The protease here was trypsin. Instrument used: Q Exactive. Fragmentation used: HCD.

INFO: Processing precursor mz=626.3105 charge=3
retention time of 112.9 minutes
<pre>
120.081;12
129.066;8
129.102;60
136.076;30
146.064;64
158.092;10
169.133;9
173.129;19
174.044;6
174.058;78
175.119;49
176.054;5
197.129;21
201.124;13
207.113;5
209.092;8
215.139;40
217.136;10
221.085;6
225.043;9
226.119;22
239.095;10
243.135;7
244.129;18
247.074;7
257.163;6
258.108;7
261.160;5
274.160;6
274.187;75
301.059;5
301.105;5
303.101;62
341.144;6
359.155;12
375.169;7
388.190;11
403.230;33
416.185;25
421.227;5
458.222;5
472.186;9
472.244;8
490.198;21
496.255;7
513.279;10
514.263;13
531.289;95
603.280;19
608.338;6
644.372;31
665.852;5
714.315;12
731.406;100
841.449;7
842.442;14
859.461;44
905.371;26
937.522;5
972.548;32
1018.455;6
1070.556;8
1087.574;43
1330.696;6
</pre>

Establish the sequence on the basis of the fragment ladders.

Charge 3+ and m/z 626.3105 put the neutral mass of the precursor at 1875.910 Da.

y ladder, read from the C-terminal end, beginning with water plus a proton (19.018):
y1 175.119: +156.101 = R
y2 274.187: +99.068 = V
y3 403.230: +129.043 = E
y4 531.289: +128.059 = Q
y5 644.372: +113.083 = L/I
y6 731.406: +87.034 = S
y7 859.461: +128.055 = Q
y8 972.548: +113.087 = L/I
y9 1087.574: +115.026 = D
y11 1330.696: +243.122 = a gap, perhaps D + K, or R + S
From the end of the y ladder to the whole peptide (MH+): 546.22 = a gap (residues unknown)

The b-ion series, read from the N-terminus, with a start of 1.007 (one proton):
b1 174.058: +173.051 = M with the terminal +42.01
b2 303.101: +129.043 = E
b3 416.185: +113.084 = L/I
b(n) 905.371: +489.186 = a gap (residues unknown)
b(n) 1018.455: +113.084 = L/I

b 416.185 plus y 1330.696 differs from the neutral mass plus two protons by 131.04 = M

From these steps alone: [Acetyl]-MELM(243.122 Da)DLQSLQEVR. Each L may be isoleucine.

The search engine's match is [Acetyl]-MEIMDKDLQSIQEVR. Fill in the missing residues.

243.122 = DK (calculated 243.122)
Its calculated mass is 1875.907 Da, and the precursor gives 1875.910.

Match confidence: confident
Peak labels: y6 = 731.406 | y4 = 531.289 | b1 = 174.058 | y2 = 274.187 | a1 = 146.064 | b2 = 303.101 | y1 = 175.119 | y7 = 859.461 | y9 = 1087.574 | int. EI-CO = 215.139 | y3 = 403.230 | y8 = 972.548 | y5 = 644.372 | b7 = 905.371 | b3 = 416.185 | int. MDKD = 490.198 | int. SI-CO = 173.129 | int. DK = 244.129 | y7-NH3 = 842.442 | y4-NH3 = 514.263 | int. SI = 201.124 | int. DKD = 359.155 | a3 = 388.190 | y1-NH3 = 158.092 | y4-H2O = 513.279 | y9-NH3 = 1070.556 | int. DKDL = 472.244 | int. EI = 243.135 | int. MDK = 375.169 | y7-H2O = 841.449 | int. MD = 247.074 | int. QE = 258.108 | y2-NH3 = 257.163 | b8 = 1018.455 | y10++ = 608.338 | y11 = 1330.696 | y11++ = 665.852 | int. SIQE = 458.222 | y7-H2O++ = 421.227